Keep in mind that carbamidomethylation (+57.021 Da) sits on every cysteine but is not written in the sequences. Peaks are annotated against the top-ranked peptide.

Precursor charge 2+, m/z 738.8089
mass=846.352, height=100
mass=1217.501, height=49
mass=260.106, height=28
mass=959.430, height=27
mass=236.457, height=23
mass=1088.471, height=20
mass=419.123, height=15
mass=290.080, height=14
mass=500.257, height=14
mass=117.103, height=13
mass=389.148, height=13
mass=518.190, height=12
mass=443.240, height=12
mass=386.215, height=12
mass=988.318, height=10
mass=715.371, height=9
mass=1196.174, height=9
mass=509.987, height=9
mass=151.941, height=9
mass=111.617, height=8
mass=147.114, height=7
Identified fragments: 260.106 b2+, 290.080 internal CE, 386.215 y4+, 389.148 b3+, 419.123 internal CEE, 443.240 y5+, 500.257 y6+, 518.190 b4+, 846.352 y9+, 959.430 y10+, 1088.471 y11+
Ranking:
1. VCEELGCEGGPGGR - 90%
Modifications: only the fixed ones; From protein: ATP-dependent RNA helicase DHX29 (Dhx29, D3ZHW0); Organism: Rattus norvegicus

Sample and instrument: The material is from Rattus norvegicus. Proteolysis: trypsin. The mass spectrometer used for acquisition was Q Exactive.